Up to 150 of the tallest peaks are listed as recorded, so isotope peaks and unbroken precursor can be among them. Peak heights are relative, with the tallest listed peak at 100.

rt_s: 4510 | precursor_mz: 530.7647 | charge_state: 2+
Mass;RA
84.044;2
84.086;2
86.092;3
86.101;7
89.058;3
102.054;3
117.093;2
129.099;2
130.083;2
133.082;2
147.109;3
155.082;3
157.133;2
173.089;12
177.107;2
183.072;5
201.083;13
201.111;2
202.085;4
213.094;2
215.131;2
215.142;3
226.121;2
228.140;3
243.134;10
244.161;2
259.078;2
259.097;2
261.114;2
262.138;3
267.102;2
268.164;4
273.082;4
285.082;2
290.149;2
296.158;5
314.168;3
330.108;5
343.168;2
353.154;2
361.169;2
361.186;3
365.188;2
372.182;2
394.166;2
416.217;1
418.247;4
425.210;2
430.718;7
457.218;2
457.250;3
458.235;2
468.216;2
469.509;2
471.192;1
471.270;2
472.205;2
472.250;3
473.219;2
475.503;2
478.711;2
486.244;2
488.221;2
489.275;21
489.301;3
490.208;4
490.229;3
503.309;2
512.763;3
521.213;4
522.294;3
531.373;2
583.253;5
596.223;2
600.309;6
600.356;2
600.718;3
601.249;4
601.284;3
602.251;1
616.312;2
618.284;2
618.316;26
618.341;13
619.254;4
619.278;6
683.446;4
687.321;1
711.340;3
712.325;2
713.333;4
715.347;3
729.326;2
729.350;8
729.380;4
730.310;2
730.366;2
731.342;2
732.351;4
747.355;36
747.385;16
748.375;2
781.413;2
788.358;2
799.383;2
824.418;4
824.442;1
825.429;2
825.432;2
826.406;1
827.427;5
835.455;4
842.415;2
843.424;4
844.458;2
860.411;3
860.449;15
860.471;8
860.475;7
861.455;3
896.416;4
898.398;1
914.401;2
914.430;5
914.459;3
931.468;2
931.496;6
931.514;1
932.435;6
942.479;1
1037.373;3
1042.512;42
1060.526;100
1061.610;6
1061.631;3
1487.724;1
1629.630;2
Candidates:
#1 EALEEARN(+0.98)K: 98%
Calculated monoisotopic mass: 1059.5197 Da
Matched intensity: 47%
Bond coverage: 8 of 8
From protein: DNA topoisomerase 1 (topA, P55991)
Position in protein: 308-316
Organism: Helicobacter pylori
Observed mass: 1059.515 Da
Identified fragments: p = 1060.526; y6 = 747.355; y5 = 618.316; y4 = 489.275; y7 = 860.449; b2 = 201.083; a2 = 173.089; y6-H2O = 729.350; y7²⁺ = 430.718; y5-H2O = 600.309; y8 = 931.496; b3-H2O = 296.158; b2-H2O = 183.072; b8 = 914.430; b8-H2O = 896.416; y7-NH3 = 843.424; y3 = 418.247; b2 M+1 = 202.085; y4-NH3 = 472.250; y2 = 262.138; y7 M+1 = 861.455; y5-NH3 = 601.284; y8-NH3 = 914.459; b3 = 314.168; a1 = 102.054; b4-H2O = 425.210; b7 = 799.383; imm(E-H2O) = 84.044; internal-ARN(+0.98) = 343.168; y7-H2O = 842.415

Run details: Protease: trypsin.